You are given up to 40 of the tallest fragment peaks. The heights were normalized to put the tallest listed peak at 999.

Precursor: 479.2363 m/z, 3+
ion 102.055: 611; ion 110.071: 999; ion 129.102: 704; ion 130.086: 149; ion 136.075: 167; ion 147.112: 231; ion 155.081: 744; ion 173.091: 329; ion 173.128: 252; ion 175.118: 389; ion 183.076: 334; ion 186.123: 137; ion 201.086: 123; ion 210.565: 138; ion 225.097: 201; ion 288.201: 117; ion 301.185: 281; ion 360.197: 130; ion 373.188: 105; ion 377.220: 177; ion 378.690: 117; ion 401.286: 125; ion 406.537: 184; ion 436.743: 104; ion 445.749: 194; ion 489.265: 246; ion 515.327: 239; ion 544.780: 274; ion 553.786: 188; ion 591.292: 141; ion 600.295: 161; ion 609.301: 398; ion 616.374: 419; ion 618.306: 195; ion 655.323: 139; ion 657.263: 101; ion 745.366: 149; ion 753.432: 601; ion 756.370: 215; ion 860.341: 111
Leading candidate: EAEESHHTNIIR (confidence 99%)
Mods: none; Elemental formula: C59H94N20O22; Calculated mass: 1434.6852 Da; Bond coverage: 10 of 11; From protein: Nucleoprotein TPR-like (LOC116291516, A0A6P8HFI8); Observed mass: 1434.687 Da; Stretches of unproven order: E1-A2
Fragment ions: a1 = 102.055; Imm-H = 110.071; a2 = 173.091; y1 = 175.118; b2-H2O = 183.076; b2 = 201.086; internal SH = 225.097; y2 = 288.201; y6^2 = 377.220; y3 = 401.286; y7-H2O^2 = 436.743; y7^2 = 445.749; y8^2 = 489.265; y4 = 515.327; y9-H2O^2 = 544.780; y9^2 = 553.786; y10-H2O^2 = 609.301; y5 = 616.374; y10^2 = 618.306; y6 = 753.432

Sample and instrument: The sample derives from Actinia fragacea. Conditions of this sample: extract: SDT buffer protein extract, trypsin digest. The enzyme used for digestion was trypsin. MS used: Q Exactive HF.